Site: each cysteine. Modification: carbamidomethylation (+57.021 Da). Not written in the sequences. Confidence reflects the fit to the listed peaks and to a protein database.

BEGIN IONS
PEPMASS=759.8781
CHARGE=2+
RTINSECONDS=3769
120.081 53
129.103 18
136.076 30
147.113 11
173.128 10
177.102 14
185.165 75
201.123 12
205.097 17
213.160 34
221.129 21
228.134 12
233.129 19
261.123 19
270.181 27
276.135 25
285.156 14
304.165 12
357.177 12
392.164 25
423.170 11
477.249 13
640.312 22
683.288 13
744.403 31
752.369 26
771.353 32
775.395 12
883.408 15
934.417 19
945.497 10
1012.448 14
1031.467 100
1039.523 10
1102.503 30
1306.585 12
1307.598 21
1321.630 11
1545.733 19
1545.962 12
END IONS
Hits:
- LVGFAPYMYQMAK, near certain
Modified residues: none | Theoretical neutral mass: 1517.7411 Da | Mass error: +0.4 ppm | Matched intensity: 72% | Bond coverage: 9 of 12 | Observed mass: 1517.742 Da | Order taken from the database: L1-V2, Q10-A12
Fragment matches: 120.081: immonium F, 129.103: y1-H2O, 136.076: immonium Y, 147.113: y1, 177.102: int. GF-CO, 185.165: a2, 201.123: y2-NH3, 205.097: int. GF, 213.160: b2, 233.129: int. PY-CO, 261.123: int. PY, 270.181: b3, 276.135: int. GFA, 304.165: int. VGF, 392.164: int. PYM, 423.170: int. MYQ, 477.249: y4, 640.312: y5, 683.288: int. PYMYQ, 771.353: y6, 934.417: y7, 1031.467: y8, 1102.503: y9, 1306.585: y11

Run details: The sample: organism: Treponema phagedenis; material: cell pellet. The digesting enzyme was trypsin. Spectrometer: Q Exactive.